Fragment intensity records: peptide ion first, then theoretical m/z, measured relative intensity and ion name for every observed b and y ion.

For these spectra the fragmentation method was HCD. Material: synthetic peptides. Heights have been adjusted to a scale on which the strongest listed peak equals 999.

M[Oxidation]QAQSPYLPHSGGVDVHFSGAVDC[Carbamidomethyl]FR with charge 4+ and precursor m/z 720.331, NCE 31
175.119	80	y(1)
276.101	350	b(2)
347.138	262	b(3)
475.197	33	b(4)
482.218	185	y(3)
562.229	46	b(5)
597.245	82	y(4)
598.269	233	y(10)^2+
616.281	102	y(17)^3+
647.803	361	y(11)^2+
648.632	238	y(18)^3+
686.327	27	y(19)^3+
696.313	45	y(5)
705.317	33	y(12)^2+
767.350	97	y(6)
773.032	130	y(21)^3+
802.043	117	y(22)^3+
811.873	148	y(15)^2+
824.372	300	y(7)
855.389	389	y(16)^2+
868.408	87	y(24)^3+
911.404	694	y(8)
923.918	192	y(17)^2+
935.429	37	b(8)
972.445	999	y(18)^2+
1028.987	46	y(19)^2+
1058.472	686	y(9)
1110.518	102	y(20)^2+
1159.045	94	y(21)^2+
1195.531	150	y(10)
1294.600	36	y(11)
1409.627	38	y(12)

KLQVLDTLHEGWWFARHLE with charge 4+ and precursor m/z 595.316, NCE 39
148.060	999	y(1)
242.186	249	b(2)
258.142	109	y(6)^3+
261.145	261	y(2)
370.245	136	b(3)
386.709	62	y(6)^2+
398.203	283	y(3)
469.313	256	b(4)
524.811	114	b(9)^2+
554.305	175	y(4)
589.332	80	b(10)^2+
617.843	163	b(11)^2+
625.342	643	y(5)
734.349	230	y(11)^2+
772.410	723	y(6)
798.472	120	b(7)
911.556	109	b(8)
955.471	123	y(15)^2+
958.489	186	y(7)
1201.590	217	y(9)
1330.633	96	y(10)

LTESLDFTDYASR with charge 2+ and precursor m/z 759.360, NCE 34
175.119	180	y(1)
215.139	311	b(2)
262.151	92	y(2)
333.188	137	y(3)
344.182	32	b(3)
431.214	65	b(4)
496.251	780	y(4)
544.298	6	b(5)
611.278	229	y(5)
659.325	15	b(6)
712.326	473	y(6)
859.394	842	y(7)
974.421	999	y(8)
1087.505	326	y(9)
1174.537	601	y(10)
1303.580	326	y(11)
1404.628	95	y(12)

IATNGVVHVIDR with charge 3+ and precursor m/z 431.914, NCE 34
175.119	999	y(1)
185.128	288	b(2)
290.146	109	y(2)
320.182	430	y(5)^2+
369.716	210	y(6)^2+
403.230	387	y(3)
419.251	52	y(7)^2+
447.761	233	y(8)^2+
502.298	505	y(4)
504.783	148	y(9)^2+
555.307	151	y(10)^2+
590.825	92	y(11)^2+
639.357	799	y(5)
738.426	773	y(6)
837.494	84	y(7)
894.516	245	y(8)
1008.559	109	y(9)

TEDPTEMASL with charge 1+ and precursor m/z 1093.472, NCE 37
231.098	999	b(2)
346.124	900	b(3)
443.177	688	b(4)
673.268	380	b(6)

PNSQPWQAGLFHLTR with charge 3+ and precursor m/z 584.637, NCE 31
175.119	228	y(1)
212.103	433	b(2)
263.658	171	y(4)^2+
276.167	130	y(2)
299.135	310	b(3)
337.193	156	y(5)^2+
389.251	231	y(3)
422.245	66	y(7)^2+
427.194	367	b(4)
457.764	126	y(8)^2+
524.246	135	b(5)
526.310	454	y(4)
614.833	111	y(10)^2+
663.359	999	y(11)^2+
673.378	527	y(5)
710.326	127	b(6)
727.389	63	y(12)^2+
770.905	173	y(13)^2+
786.462	209	y(6)
827.926	148	y(14)^2+
843.484	770	y(7)
914.521	964	y(8)
966.443	41	b(9)
1042.579	591	y(9)
1228.659	96	y(10)
1325.711	157	y(11)

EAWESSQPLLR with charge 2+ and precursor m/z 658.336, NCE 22
175.119	176	y(1)
201.087	65	b(2)
288.203	94	y(2)
387.166	210	b(3)
401.287	19	y(3)
465.256	29	y(8)^2+
498.340	960	y(4)
516.209	229	b(4)
558.296	886	y(9)^2+
593.814	41	y(10)^2+
603.241	82	b(5)
626.398	235	y(5)
690.273	30	b(6)
713.430	438	y(6)
800.462	999	y(7)
818.332	149	b(7)
929.505	558	y(8)
1028.468	22	b(9)
1115.584	125	y(9)
1141.552	39	b(10)

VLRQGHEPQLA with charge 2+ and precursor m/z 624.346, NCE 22
203.139	21	y(2)
331.198	27	y(3)
369.261	54	b(3)
410.725	23	b(7)^2+
428.250	587	y(4)
459.251	21	b(8)^2+
497.319	21	b(4)
518.270	54	y(9)^2+
523.281	635	b(9)^2+
554.341	27	b(5)
557.293	80	y(5)
574.812	28	y(10)^2+
579.823	999	b(10)^2+
691.400	140	b(6)
694.352	21	y(6)
751.373	23	y(7)
820.442	752	b(7)
879.432	24	y(8)
1035.533	42	y(9)
1045.554	24	b(9)

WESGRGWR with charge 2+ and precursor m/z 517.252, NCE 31
175.119	438	y(1)
316.129	145	b(2)
316.175	33	y(5)^2+
359.691	999	y(6)^2+
418.220	215	y(3)
424.212	84	y(7)^2+
616.284	87	b(5)
673.305	63	b(6)
718.374	92	y(6)
847.417	59	y(7)
859.385	145	b(7)

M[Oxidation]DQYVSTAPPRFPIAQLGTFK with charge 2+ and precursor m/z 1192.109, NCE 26
294.181	132	y(2)
391.128	95	b(3)
395.229	57	y(3)
452.250	176	y(4)
554.192	135	b(4)
565.334	98	y(5)
653.260	128	b(5)
693.393	55	y(6)
764.430	140	y(7)
865.983	72	y(16)^2+
912.377	104	b(8)
966.488	74	b(17)^2+
974.567	65	y(9)
997.049	114	y(18)^2+
1061.078	999	y(19)^2+
1119.057	118	b(20)^2+
1409.652	78	b(12)
1471.842	811	y(13)
1542.879	133	y(14)
1619.789	81	b(14)
1643.927	109	y(15)
1730.959	236	y(16)
1818.884	82	b(16)
1830.027	57	y(17)
1931.968	60	b(17)

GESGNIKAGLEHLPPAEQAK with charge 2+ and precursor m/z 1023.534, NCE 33
147.113	11	y(1)
187.071	11	b(2)
218.150	16	y(2)
346.208	35	y(3)
445.168	33	b(5)
475.251	39	y(4)
558.252	68	b(6)
643.341	104	y(6)
740.394	999	y(7)
744.912	45	y(14)^2+
757.384	66	b(8)
801.454	14	y(15)^2+
814.405	14	b(9)
850.934	13	b(17)^2+
853.478	84	y(8)
914.963	17	b(18)^2+
927.489	40	b(10)
930.502	66	y(18)^2+
950.482	49	b(19)^2+
990.537	56	y(9)
1056.532	35	b(11)
1119.579	39	y(10)
1193.591	83	b(12)
1289.685	125	y(12)
1306.675	336	b(13)
1360.722	82	y(13)
1403.728	11	b(14)
1488.817	37	y(14)

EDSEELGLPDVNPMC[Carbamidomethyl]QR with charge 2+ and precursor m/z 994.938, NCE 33
175.119	37	y(1)
245.077	14	b(2)
303.178	21	y(2)
332.109	30	b(3)
461.151	49	b(4)
463.208	26	y(3)
558.750	26	y(9)^2+
590.194	38	b(5)
594.249	5	y(4)
615.292	15	y(10)^2+
691.301	174	y(5)
700.345	5	y(12)^2+
703.278	16	b(6)
760.300	63	b(7)
805.344	125	y(6)
873.384	25	b(8)
904.413	198	y(7)
1019.440	33	y(8)
1116.492	999	y(9)
1229.577	61	y(10)
1286.598	249	y(11)
1399.682	64	y(12)
1528.725	15	y(13)

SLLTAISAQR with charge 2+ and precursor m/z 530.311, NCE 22
175.119	44	y(1)
201.123	768	b(2)
287.669	3	y(5)^2+
303.178	57	y(2)
314.207	400	b(3)
323.188	14	y(6)^2+
373.711	41	y(7)^2+
374.215	192	y(3)
415.255	233	b(4)
430.253	486	y(8)^2+
461.247	621	y(4)
486.292	222	b(5)
486.795	14	y(9)^2+
574.331	704	y(5)
599.376	119	b(6)
645.368	627	y(6)
686.408	39	b(7)
746.416	999	y(7)
757.445	7	b(8)
859.500	485	y(8)
885.504	7	b(9)

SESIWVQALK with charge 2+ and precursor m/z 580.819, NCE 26
147.113	66	y(1)
217.082	528	b(2)
260.197	36	y(2)
304.114	271	b(3)
331.234	69	y(3)
372.724	38	y(6)^2+
417.198	49	b(4)
429.266	14	y(7)^2+
459.293	130	y(4)
472.782	17	y(8)^2+
558.361	264	y(5)
603.277	39	b(5)
702.346	14	b(6)
744.440	999	y(6)
857.524	188	y(7)
901.441	13	b(8)
944.556	815	y(8)
1014.525	8	b(9)
1073.599	5	y(9)